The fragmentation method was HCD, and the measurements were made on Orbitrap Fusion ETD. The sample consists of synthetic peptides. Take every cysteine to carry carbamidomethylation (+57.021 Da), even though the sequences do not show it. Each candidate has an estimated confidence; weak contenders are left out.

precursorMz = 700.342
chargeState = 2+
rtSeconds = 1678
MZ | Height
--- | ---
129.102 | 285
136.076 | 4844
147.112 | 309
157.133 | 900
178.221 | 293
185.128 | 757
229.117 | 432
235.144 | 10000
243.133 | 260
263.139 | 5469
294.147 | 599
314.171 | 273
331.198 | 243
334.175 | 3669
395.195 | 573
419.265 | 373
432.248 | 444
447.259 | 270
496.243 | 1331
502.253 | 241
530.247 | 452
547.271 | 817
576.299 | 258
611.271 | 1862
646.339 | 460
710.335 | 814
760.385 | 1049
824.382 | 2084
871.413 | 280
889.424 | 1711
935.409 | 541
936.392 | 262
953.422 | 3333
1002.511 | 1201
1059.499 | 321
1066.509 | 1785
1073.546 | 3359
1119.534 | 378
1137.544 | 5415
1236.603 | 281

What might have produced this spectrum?
YVALENVDTTM[Oxidation]K - 99%

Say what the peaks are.
- 129.102: y1-18
- 136.076: immonium Y
- 147.112: y1
- 157.133: int. AL-28
- 185.128: int. AL
- 235.144: a2
- 243.133: int. LE
- 263.139: b2
- 294.147: y2
- 314.171: int. ALE
- 331.198: y3-64
- 334.175: b3
- 395.195: y3
- 419.265: a4
- 432.248: y4-64
- 447.259: b4
- 496.243: y4
- 547.271: y5-64
- 576.299: b5
- 611.271: y5
- 646.339: y6-64
- 710.335: y6
- 760.385: y7-64
- 824.382: y7
- 889.424: y8-64
- 935.409: y8-18
- 936.392: y8-17
- 953.422: y8
- 1002.511: y9-64
- 1066.509: y9
- 1073.546: y10-64
- 1119.534: y10-18
- 1137.544: y10
- 1236.603: y11

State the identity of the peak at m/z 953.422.
m/z 953.422 is identified as y8, representing the last 8 residues (ENVDTTMK), charge 1+.